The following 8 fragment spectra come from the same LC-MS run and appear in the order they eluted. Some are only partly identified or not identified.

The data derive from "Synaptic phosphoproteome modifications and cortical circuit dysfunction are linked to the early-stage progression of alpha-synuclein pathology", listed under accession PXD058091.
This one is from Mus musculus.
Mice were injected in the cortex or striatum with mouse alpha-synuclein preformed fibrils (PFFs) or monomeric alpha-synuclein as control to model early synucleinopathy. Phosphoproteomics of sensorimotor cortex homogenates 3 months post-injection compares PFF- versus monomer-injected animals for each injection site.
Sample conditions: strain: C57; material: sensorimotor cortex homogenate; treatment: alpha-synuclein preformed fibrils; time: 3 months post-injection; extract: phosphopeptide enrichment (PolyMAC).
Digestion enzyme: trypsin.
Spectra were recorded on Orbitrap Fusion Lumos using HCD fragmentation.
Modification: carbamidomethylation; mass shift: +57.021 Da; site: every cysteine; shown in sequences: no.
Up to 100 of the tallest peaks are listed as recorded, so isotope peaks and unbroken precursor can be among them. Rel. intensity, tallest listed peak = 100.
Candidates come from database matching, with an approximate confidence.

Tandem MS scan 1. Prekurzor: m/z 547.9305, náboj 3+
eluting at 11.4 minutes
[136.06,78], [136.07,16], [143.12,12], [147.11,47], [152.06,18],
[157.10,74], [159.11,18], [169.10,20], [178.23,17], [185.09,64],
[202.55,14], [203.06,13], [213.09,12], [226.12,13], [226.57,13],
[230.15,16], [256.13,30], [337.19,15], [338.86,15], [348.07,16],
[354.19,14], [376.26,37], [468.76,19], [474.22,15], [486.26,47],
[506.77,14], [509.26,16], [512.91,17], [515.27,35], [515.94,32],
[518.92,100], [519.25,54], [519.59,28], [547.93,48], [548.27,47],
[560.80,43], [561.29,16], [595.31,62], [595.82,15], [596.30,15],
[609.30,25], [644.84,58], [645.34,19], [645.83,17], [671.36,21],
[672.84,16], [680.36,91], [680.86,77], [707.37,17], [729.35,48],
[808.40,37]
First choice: SPAVS(+79.97)PSKTSEDTKK, probability 0.99
PTMs: phosphorylation on S5 | Elemental formula: C65H113N18O29P | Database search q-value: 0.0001 | Protein match: Beta-adducin (Add2, Q9QYB8) | Residues: 614-628 | Measured neutral mass: 1640.770 Da
Peak labels:
y14+++	518.92
y13-H3PO4++	680.36
y13-H3PO4++ 13C	680.86
a2	157.10
b2	185.09
y11-H3PO4++	595.31
y12-H3PO4++	644.84
y14+++ 13C	519.25
p+++	547.93
y13++	729.35
y1	147.11
y10++	560.80
y7	808.40
y3	376.26
p-H3PO4+++	515.27
b3	256.13
y14+++ 13C2	519.59
int PA	169.10
y8++	468.76
y12-H3PO4++ 13C	645.34
int KT	230.15
b4-H2O	337.19
int EDTK	474.22
y6++	354.19

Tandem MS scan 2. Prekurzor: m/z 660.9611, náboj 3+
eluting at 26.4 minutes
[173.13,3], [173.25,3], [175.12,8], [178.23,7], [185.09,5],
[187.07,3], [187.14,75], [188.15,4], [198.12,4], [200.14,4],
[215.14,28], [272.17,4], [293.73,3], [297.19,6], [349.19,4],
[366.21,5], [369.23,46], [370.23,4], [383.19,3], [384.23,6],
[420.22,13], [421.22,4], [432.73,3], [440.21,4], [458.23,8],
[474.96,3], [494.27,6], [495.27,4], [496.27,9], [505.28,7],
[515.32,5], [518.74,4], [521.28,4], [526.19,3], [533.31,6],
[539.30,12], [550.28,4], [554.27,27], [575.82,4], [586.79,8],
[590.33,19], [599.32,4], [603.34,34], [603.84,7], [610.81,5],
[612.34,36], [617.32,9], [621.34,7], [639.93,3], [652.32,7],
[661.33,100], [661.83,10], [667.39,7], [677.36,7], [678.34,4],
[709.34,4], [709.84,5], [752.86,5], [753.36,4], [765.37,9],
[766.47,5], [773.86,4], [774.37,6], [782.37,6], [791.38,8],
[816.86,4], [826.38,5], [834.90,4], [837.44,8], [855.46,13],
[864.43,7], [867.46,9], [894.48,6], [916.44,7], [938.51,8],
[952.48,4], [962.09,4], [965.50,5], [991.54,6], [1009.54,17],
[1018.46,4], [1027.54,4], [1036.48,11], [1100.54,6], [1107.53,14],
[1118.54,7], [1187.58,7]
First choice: TLSPAKS(+79.97)PSSS(+79.97)TGSIASSR, probability 0.30; else TLSPAKS(+79.97)PSSST(+79.97)GSIASSR, probability 0.20; else TLSPAKS(+79.97)PS(+79.97)SSTGSIASSR, probability 0.15; else TLS(+79.97)PAKSPSSS(+79.97)TGSIASSR, probability 0.10
Measured neutral mass: 1979.861 Da
Peak labels under the best match:
a2	187.14
b2	215.14
y4	420.22
b10	1036.48
b7	765.37
y1	175.12
y16-H3PO4++	791.38
b10-H3PO4	938.51
y12-H3PO4	1118.54
b7-H3PO4	667.39
y7	677.36
int SPAK	384.23
y5	533.31
b10-H2O	1018.46
b10++	518.74
b16++	816.86
y3	349.19
y4 13C	421.22
a2 13C	188.15
y17-H3PO4++	834.90
b7++	383.19

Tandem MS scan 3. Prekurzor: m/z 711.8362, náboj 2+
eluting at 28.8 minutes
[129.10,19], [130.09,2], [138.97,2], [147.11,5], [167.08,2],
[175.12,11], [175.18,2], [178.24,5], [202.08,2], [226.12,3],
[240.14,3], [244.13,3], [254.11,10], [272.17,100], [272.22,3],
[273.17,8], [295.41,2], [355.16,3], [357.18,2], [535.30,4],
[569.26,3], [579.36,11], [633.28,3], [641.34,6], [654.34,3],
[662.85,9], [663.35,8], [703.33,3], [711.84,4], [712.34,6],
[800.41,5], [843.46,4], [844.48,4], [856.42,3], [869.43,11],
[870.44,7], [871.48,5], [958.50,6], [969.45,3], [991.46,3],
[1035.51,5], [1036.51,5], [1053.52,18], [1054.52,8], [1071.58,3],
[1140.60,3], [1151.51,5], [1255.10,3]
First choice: S(+79.97)PSIDSIQKDPR, probability 0.95
PTMs: phosphorylation on S1 | Elemental formula: C56H96N17O24P | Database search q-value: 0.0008 | Measured neutral mass: 1421.658 Da
Peak labels:
y2	272.17
b10-H3PO4	1053.52
y1	175.12
b3-H3PO4	254.11
p-H3PO4++	662.85
y2 13C	273.17
p-H3PO4++ 13C	663.35
b10-H3PO4 13C	1054.52
p++ 13C	712.34
y8	958.50
p++	711.84
y7	843.46
b6-H3PO4	569.26
y10-H2O	1140.60
int KD	244.13
y9	1071.58
b2-H3PO4	167.08

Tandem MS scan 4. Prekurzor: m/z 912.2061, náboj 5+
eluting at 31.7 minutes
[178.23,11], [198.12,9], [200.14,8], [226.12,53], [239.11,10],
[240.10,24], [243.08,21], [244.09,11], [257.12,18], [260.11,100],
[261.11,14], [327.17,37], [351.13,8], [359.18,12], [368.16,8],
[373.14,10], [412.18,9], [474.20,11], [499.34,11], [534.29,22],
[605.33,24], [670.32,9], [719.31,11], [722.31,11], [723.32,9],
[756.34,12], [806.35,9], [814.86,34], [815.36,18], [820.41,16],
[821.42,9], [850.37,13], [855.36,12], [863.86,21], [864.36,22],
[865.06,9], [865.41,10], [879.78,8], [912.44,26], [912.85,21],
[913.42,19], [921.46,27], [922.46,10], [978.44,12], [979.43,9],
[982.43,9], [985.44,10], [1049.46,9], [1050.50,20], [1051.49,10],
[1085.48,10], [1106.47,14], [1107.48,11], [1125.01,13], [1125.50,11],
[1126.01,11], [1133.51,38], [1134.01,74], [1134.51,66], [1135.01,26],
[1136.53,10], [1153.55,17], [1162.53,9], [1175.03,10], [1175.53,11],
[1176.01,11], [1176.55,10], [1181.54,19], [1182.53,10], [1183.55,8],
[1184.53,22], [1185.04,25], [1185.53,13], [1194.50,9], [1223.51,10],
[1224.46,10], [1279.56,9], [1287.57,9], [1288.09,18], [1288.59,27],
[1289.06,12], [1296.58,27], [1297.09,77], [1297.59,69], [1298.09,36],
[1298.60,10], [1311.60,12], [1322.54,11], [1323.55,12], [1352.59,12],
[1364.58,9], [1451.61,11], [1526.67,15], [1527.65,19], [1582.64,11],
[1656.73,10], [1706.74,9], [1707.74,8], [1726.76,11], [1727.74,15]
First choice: MQVDQEEPHTEEQQQQPQTPAENKAESEEMETSQAGSKDK, probability 0.90
PTMs: none | Elemental formula: C183H290N54O78S2 | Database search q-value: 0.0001 | Protein match: Heat shock 70 kDa protein 4 (Hspa4, Q61316) | Residues: 522-561 | Measured neutral mass: 4555.994 Da
Peak labels:
b2	260.11
y24++ 13C	1297.09
y21++ 13C	1134.01
y24++ 13C2	1297.59
y21++ 13C2	1134.51
y21++	1133.51
int PQT	327.17
y24++ 13C3	1298.09
y24-NH3++ 13C	1288.59
y9	921.46
y24++	1296.58
y21++ 13C3	1135.01
y6	605.33
y16++ 13C	864.36
y5	534.29
b2-NH3	243.08
y16++	863.86
y10	1050.50
y11	1181.54
y24-NH3++	1288.09
int QAG	257.12
y8	820.41
y14	1526.67
b2 13C	261.11
y21-NH3++	1125.01
b3	359.18
b14++	855.36
int PHTEEQ	722.31
y21-NH3++ 13C	1125.50
y21-NH3++ 13C2	1126.01
y16	1726.76
y22-H2O++ 13C	1175.53
b4	474.20
y11 13C	1182.53
y22-H2O++	1175.03
y9 13C	922.46
int DQE	373.14
y19++	1049.46
y8 13C	821.42
int PHTEEQ 13C	723.32
y24-H2O++	1287.57
int PAEN	412.18
int HTE	368.16
y11 13C2	1183.55

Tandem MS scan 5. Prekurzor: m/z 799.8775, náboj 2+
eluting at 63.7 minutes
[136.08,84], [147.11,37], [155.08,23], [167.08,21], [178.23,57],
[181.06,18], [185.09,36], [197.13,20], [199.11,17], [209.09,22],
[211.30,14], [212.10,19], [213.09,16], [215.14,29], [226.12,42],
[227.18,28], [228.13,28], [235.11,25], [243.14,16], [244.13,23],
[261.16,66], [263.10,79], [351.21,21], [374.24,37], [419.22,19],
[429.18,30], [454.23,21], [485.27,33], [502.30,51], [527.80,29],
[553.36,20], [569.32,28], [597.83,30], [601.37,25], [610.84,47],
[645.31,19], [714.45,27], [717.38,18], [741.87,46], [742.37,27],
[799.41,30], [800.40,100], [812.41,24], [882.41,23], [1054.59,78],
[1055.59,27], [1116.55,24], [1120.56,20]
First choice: FDTT(+79.97)PNELVQLNK, probability 0.98
PTMs: phosphorylation on T4 | Elemental formula: C67H108N17O26P | Protein match: Oxidation resistance protein 1 (Oxr1, Q4KMM3) | Residues: 115-127 | Measured neutral mass: 1597.740 Da
Peak labels:
b2	263.10
y9	1054.59
y2	261.16
y4	502.30
y3	374.24
y1	147.11
y4-NH3	485.27
y9++	527.80
y10-H3PO4++	569.32
y6	714.45
y9 13C	1055.59
y5	601.37
a2	235.11
y2-NH3	244.13

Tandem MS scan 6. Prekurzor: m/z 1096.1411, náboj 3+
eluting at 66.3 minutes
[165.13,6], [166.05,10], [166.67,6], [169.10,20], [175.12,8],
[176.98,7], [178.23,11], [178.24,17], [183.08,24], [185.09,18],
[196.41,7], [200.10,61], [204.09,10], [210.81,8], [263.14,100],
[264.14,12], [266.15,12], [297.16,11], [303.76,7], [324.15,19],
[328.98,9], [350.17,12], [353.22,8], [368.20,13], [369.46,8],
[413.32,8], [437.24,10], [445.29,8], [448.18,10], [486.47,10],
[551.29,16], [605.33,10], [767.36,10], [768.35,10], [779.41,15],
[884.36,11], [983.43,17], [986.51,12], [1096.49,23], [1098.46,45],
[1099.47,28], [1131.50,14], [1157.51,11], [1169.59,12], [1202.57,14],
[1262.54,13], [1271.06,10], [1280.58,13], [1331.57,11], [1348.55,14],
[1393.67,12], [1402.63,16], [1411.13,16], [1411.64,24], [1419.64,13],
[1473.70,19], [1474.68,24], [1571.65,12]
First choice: AQPAPPELNSESEDYSPSSSETVRS(+79.97)PNSPF, probability 0.80; else AQPAPPELNSESEDYSPSSSETVRSPNS(+79.97)PF, probability 0.10
Protein match: Serine/threonine-protein kinase DCLK1 (Dclk1, Q9JLM8) | Residues: 727-756 | Measured neutral mass: 3285.401 Da
Peak labels under the best match:
y2	263.14
b2	200.10
b2-NH3	183.08
int PA	169.10
y14-H3PO4	1473.70
int PPE	324.15
int SP	185.09
y8	983.43
int PPELN	551.29
y26-H3PO4++	1411.13
y11-H3PO4	1202.57
b4	368.20
y3	350.17
y9-H3PO4	986.51
y2 13C	264.14
int PAP	266.15
b3	297.16
y7	884.36
b24-H2O++	1271.06
int PAPPEL	605.33
int PPEL	437.24

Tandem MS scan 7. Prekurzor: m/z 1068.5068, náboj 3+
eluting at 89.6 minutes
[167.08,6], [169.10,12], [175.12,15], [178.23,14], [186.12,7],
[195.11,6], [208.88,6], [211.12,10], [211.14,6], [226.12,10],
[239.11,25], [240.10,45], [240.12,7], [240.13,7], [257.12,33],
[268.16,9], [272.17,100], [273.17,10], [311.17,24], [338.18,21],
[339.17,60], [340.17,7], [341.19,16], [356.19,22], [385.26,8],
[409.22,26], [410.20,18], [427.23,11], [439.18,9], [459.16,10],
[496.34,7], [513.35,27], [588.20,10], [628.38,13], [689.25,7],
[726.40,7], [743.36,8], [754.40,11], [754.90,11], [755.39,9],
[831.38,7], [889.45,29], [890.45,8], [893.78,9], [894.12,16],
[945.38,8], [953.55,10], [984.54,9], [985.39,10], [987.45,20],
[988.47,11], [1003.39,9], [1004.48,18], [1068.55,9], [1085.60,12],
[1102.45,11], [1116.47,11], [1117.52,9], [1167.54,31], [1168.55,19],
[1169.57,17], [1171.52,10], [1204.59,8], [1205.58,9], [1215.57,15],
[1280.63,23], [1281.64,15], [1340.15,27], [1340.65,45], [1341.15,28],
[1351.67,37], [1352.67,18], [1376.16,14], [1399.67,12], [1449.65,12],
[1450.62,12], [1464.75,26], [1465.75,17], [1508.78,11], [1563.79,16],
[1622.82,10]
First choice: QQVAPMDDETGKELVLALYDYQEKS(+79.97)PR, probability 0.99
PTMs: phosphorylation on S25 | Elemental formula: C136H216N35O50PS | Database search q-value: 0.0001 | Protein match: Spectrin alpha chain, non-erythrocytic 1 (Sptan1, P16546) | Residues: 958-984 | Measured neutral mass: 3202.499 Da
Peak labels:
y2	272.17
b3-NH3	339.17
b2-NH3	240.10
y23-H3PO4++ 13C	1340.65
y11-H3PO4	1351.67
b2	257.12
y9-H3PO4	1167.54
y7-H3PO4	889.45
y23-H3PO4++ 13C2	1341.15
y23-H3PO4++	1340.15
y12-H3PO4	1464.75
b4-H2O	409.22
b2-H2O	239.11
y10-H3PO4	1280.63
b3	356.19
b3-H2O	338.18
y7	987.45
y9-H3PO4 13C	1168.55
y11-H3PO4 13C	1352.67
b4-NH3	410.20
y8-H3PO4	1004.48
y12-H3PO4 13C	1465.75
y13-H3PO4	1563.79
y3-H3PO4	341.19
y10-H3PO4 13C	1281.64
y1	175.12
int AP	169.10
y11	1449.65
y8	1102.45
b4	427.23
int PMDDE	588.20
y2 13C	273.17
int PMDD	459.16
int VAP	268.16
y3	439.18
y7-H3PO4 13C	890.45
y13++	831.38
b3-NH3 13C	340.17
int GK	186.12
y6-H3PO4	726.40

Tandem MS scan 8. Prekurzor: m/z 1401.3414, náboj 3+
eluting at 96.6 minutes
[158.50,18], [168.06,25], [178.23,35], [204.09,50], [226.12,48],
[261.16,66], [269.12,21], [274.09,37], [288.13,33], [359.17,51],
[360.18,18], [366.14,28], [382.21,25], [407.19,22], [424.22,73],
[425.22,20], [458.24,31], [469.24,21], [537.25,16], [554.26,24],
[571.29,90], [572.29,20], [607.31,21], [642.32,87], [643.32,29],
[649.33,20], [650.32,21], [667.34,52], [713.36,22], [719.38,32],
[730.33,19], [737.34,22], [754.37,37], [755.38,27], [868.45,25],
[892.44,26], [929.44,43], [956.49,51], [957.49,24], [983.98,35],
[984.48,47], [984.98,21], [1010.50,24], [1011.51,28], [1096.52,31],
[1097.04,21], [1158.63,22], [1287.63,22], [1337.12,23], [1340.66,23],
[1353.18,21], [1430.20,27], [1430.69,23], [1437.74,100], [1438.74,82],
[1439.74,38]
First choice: TWAVSSVDTVLSPTSPGNLPQPESFS(+79.97)PPSSISNIAFYNK, probability 0.50; else TWAVSSVDTVLSPTSPGNLPQPES(+79.97)FSPPSSISNIAFYNK, probability 0.20; else TWAVSSVDTVLS(+79.97)PTSPGNLPQPESFSPPSSISNIAFYNK, probability 0.10
Measured neutral mass: 4201.002 Da
Peak labels under the best match:
y13	1437.74
y4	571.29
y5	642.32
y13 13C	1438.74
y3	424.22
y2	261.16
y8	956.49
b3	359.17
int PQ	226.12
y18-H3PO4++ 13C	984.48
b9-H2O	929.44
y13 13C2	1439.74
y18-H3PO4++	983.98
b2	288.13
y13++	719.38
y20-H3PO4++	1096.52
b4	458.24
y5 13C	643.32
int PGNL	382.21
y4-NH3	554.26
b7-H2O	713.36
y3-NH3	407.19
y18-H3PO4++ 13C2	984.98
int PGN	269.12
y3 13C	425.22
y4 13C	572.29
b3 13C	360.18